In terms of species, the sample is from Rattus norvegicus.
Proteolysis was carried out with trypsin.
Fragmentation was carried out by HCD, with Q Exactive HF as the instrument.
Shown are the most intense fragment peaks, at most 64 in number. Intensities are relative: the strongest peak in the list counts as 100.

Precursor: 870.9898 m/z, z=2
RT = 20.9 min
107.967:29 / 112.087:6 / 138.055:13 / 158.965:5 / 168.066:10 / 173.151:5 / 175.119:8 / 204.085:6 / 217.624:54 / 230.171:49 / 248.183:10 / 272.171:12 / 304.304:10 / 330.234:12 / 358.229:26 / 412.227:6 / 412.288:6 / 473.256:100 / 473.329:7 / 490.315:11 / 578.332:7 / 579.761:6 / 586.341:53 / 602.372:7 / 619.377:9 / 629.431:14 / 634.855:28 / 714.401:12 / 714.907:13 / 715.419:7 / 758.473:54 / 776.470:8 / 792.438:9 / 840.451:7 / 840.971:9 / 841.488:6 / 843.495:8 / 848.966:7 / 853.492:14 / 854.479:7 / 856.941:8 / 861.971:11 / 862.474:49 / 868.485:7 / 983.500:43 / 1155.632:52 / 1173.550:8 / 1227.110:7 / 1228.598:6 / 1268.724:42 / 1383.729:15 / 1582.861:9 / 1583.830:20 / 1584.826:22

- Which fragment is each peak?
  175.119	y1
272.171	y2
629.431	y3
758.473	y4
1155.632	y8
1268.724	y9
634.855	y9++
358.229	b1
473.256	b2
586.341	b3
983.500	b7
330.234	a1
862.474	precursor-NH3++
112.087	Imm-R-NH3
230.171	whole tag

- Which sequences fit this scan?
  1. [TMT6plex]-QDLPNADEK[TMT6plex]PR (confidence 99%)

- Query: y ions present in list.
  y1, y2, y3, y4, y8 and y9.